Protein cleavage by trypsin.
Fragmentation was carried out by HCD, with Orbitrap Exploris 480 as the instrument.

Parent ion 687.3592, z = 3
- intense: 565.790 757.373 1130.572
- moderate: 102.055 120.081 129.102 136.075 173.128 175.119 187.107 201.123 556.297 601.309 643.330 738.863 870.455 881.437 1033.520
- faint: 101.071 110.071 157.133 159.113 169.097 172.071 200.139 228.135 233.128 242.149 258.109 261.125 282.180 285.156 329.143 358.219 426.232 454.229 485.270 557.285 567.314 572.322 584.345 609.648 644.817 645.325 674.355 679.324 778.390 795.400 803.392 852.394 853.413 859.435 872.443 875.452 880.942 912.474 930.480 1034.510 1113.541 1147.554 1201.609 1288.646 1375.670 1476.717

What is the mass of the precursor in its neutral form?
2059.056 Da, from (m/z − 1.00728) × 3.

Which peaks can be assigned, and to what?
175.12  y1
556.30  y4
643.33  y5
757.37  y6
870.46  y7
1033.52  y8
1130.57  y9
565.79  y9^2
1201.61  y10
601.31  y10^2
1288.65  y11
644.82  y11^2
1375.67  y12
1476.72  y13
738.86  y13^2
795.40  y14^2
880.94  y16^2
187.11  b2
584.35  b6
930.48  b10
1113.54  y9-NH3
169.10  b2-H2O
282.18  b3-H2O
454.23  b5-NH3
567.31  b6-NH3
912.47  b10-H2O
159.11  a2
172.07  int GN
173.13  int SI-CO
200.14  int NL-CO
201.12  int SI
228.14  int NL
233.13  int PY-CO
261.13  int PY
285.16  int IGN
110.07  immonium H
120.08  immonium F
136.08  immonium Y
881.44  y16^2 13C

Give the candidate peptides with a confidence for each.
VSIGNLTSSAPYINSPHFR - 0.99

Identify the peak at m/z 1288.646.
m/z 1288.646 represents y11, namely the last 11 residues (SAPYINSPHFR), charge 1+.

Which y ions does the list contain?
y1, y4, y5, y6, y7, y8, y9, y10, y11, y12, y13, y14 and y16.

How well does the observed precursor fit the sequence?
The calculated m/z equals 687.3568; accordingly, the error equals +3.4 ppm.